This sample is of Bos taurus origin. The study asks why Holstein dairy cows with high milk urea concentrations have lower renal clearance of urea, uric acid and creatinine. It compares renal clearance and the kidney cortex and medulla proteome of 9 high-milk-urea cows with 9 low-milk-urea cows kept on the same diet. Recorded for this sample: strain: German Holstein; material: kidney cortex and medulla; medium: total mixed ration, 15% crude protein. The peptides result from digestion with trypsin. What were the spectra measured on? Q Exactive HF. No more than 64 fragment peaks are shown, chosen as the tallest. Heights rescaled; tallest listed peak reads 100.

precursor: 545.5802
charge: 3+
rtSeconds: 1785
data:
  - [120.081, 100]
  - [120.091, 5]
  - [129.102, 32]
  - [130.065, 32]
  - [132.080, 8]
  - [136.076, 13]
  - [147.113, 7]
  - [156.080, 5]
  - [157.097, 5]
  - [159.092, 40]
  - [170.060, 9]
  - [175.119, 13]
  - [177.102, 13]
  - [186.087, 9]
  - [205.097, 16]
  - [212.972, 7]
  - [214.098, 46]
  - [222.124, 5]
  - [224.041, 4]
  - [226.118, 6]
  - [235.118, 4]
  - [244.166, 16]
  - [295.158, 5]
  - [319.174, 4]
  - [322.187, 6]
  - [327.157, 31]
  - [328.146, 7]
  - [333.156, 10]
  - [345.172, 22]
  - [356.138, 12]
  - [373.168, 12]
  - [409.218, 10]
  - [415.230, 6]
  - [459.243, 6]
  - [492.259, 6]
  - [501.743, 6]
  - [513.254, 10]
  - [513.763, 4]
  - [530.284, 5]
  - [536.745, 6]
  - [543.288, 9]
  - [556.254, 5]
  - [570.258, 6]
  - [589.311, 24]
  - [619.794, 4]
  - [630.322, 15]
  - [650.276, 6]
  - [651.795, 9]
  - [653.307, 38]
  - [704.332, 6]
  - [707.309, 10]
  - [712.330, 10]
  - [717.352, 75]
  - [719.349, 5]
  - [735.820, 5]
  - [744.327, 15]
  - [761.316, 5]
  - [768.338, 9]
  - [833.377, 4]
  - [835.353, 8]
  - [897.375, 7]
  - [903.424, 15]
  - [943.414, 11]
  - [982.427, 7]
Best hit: FGQYNKEDPM[Oxidation]SFR (secure)
Modified residues: oxidation on M10 | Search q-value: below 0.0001
Interpreted peaks:
imm. F: 120.08
imm. Y: 136.08
y1: 175.12
a2: 177.10
b2: 205.10
y5-CH4SO(2+): 295.16
y2: 322.19
y5(2+): 327.16
b3: 333.16
y3: 409.22
y4-CH4SO: 492.26
y4: 556.25
y9(2+): 570.26
y5-CH4SO: 589.31
y10-CH4SO(2+): 619.79
y10(2+): 651.80
y5: 653.31
y6-CH4SO: 704.33
y11-NH3(2+): 707.31
y12-CH4SO(2+): 712.33
y12-NH3(2+): 735.82
y12(2+): 744.33
y6: 768.34
y7-CH4SO: 833.38
y7: 897.38
b8: 982.43